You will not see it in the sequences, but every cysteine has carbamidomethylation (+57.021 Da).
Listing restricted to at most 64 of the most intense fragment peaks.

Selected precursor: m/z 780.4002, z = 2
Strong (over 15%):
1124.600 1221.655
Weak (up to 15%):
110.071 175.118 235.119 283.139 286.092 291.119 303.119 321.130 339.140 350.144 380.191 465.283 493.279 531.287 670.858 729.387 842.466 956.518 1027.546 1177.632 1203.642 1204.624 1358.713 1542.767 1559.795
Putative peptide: NSHPPANLPTPASTR (secure, 99%)
Modifications: none; Molecular formula: C66H106N22O22; Bonds covered: 9 of 14; Neutral mass: 1558.786 Da
Peak annotations: y12 at 1221.655, y11 at 1124.600, y7 at 729.387, p at 1559.795, immonium H at 110.071, b3 at 339.140, b3-H2O at 321.130, y10 at 1027.546, y13 at 1358.713, y13-H2O++ at 670.858, y12-NH3 at 1204.624, y5 at 531.287, y12-H2O at 1203.642, internal-HP at 235.119, y9 at 956.518, y8 at 842.466, internal-PPANL at 493.279, internal-PAN at 283.139, internal-PPAN at 380.191, y1 at 175.118

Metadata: The peptides come from proteins digested with trypsin. Instrument = Orbitrap Fusion Lumos.